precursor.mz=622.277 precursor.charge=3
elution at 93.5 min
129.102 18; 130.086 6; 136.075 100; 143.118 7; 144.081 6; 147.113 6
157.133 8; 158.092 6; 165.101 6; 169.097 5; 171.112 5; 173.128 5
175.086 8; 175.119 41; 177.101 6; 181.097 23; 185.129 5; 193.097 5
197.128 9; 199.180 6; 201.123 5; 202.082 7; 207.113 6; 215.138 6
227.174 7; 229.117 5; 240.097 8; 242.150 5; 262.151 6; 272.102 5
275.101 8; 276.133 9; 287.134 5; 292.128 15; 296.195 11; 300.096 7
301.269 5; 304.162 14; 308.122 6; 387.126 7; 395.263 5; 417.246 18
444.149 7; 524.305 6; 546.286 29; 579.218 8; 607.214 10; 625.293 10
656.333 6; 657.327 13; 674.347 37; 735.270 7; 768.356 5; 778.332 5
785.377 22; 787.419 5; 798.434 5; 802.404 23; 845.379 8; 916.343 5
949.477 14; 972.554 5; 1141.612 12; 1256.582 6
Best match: YQW[Oxidation]DSGYFQQEIER - likely, 70%
Precursor neutral mass: 1863.809 Da
Explained peaks:
mz,ion
136.075,immonium Y
175.119,y1
674.347,y5
546.286,y4
802.404,y6
785.377,y6-17
417.246,y3
292.128,b2
949.477,y7
304.162,y2
657.327,y5-17
276.133,int(FQ)
275.101,b2-17
735.270,b6-18
158.092,y1-17
308.122,int(SGY)
1256.582,y10
656.333,y5-18
287.134,y2-17
916.343,b7
778.332,y12-18^2

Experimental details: The study isolates and characterises a virophage (PgVV-14T) that co-infects the alga Phaeocystis globosa together with the giant virus PgV-14T. Proteomics was done on purified viral particles, a virophage-only lysate, and infected versus control cells at early, middle and late infection (4, 6 and 8 h). Sample conditions: method: Q Exactive HF. Proteins were subjected to digestion with trypsin. Tandem mass spectra were obtained by HCD.